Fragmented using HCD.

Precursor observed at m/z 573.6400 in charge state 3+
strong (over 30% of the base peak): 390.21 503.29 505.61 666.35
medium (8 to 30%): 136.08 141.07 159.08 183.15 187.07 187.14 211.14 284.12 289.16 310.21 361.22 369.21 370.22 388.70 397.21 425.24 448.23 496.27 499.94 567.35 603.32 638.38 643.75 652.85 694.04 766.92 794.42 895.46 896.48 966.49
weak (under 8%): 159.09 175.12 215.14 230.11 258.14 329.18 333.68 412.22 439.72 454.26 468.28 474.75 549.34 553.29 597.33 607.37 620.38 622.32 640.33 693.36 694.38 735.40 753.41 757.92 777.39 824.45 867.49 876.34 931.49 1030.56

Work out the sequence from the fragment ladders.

The 3+ precursor at m/z 573.6400 corresponds to a neutral mass of 1717.898 Da.

In the y series, reading runs from the C-terminus and begins at water plus a proton (19.018):
y1 175.12: +156.10 = R
y2 289.16: +114.04 = N
y3 390.21: +101.05 = T
y4 503.29: +113.08 = L/I
y5 666.35: +163.06 = Y
y6 794.42: +128.07 = Q
y7 895.46: +101.04 = T
y8 966.49: +71.03 = A
The whole peptide (MH+) lies 752.42 above the last y ion, matching residues left unassigned

b ladder, starting at 1.007 for a proton, read from the N-terminus:
b? 187.07: +186.06 = a gap that could be W, or A + D, or E + G
b? 284.12: +97.05 = P
b? 397.21: +113.09 = L/I
b? 496.27: +99.06 = V
b? 553.29: +57.02 = G
b? 640.33: +87.04 = S
b? 753.41: +113.08 = L/I
b? 824.45: +71.04 = A

Combined: <186.06>PLVGSLATQYLTNR. These steps give only the mass of each gap. Mass does not tell L from I, so L stands for either.

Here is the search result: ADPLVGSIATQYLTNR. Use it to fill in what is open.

186.06 Da is AD, whose residues add up to 186.064.
The whole peptide comes to 1717.900 Da, against 1717.898 measured.

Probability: 99%
Fragment annotation: [(175.12, "y1"), (289.16, "y2"), (390.21, "y3"), (503.29, "y4"), (666.35, "y5"), (333.68, "y5^2"), (794.42, "y6"), (895.46, "y7"), (448.23, "y7^2"), (966.49, "y8"), (766.92, "y14^2"), (187.07, "b2"), (284.12, "b3"), (397.21, "b4"), (496.27, "b5"), (553.29, "b6"), (640.33, "b7"), (753.41, "b8"), (824.45, "b9"), (777.39, "y6-NH3"), (388.70, "y6-H2O^2"), (439.72, "y7-NH3^2"), (474.75, "y8-H2O^2"), (603.32, "y11-H2O^2"), (652.85, "y12-H2O^2"), (757.92, "y14-H2O^2"), (622.32, "b7-H2O"), (735.40, "b8-H2O"), (159.08, "a2"), (369.21, "a4"), (468.28, "a5"), (183.15, "PL-CO internal"), (187.14, "LT-CO internal"), (211.14, "PL internal"), (215.14, "LT internal"), (230.11, "TQ internal"), (258.14, "GSI internal"), (310.21, "PLV internal"), (329.18, "LTN internal"), (454.26, "PLVGS internal"), (567.35, "PLVGSI internal"), (136.08, "imm. Y")]